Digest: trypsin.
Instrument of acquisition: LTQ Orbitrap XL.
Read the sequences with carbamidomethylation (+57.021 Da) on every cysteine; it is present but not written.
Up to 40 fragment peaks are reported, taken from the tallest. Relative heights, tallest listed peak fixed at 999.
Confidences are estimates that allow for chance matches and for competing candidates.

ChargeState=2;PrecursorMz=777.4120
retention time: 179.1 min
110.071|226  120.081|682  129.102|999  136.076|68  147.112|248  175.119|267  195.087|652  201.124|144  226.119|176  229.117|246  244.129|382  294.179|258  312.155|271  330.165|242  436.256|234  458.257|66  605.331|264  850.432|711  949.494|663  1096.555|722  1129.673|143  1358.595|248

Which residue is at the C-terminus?
Lysine, symbol K.

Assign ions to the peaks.
- 120.081: Imm-F
- 129.102: y1-H2O
- 147.112: y1
- 201.124: internal-EV-CO
- 229.117: internal-EV
- 244.129: internal-DK
- 294.179: y2
- 312.155: b3-H2O
- 330.165: b3
- 436.256: y4
- 458.257: b4
- 605.331: b5
- 850.432: y8
- 949.494: y9
- 1096.555: y10

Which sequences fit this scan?
1) LTDKFVAEVDAAFK (firm, 98%)

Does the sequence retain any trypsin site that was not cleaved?
Missed cleavages: 1; C-terminal to K4.

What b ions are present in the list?
b3, b4 and b5.

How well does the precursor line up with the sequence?
Since the calculated m/z is 777.4141, the error works out to -2.7 ppm.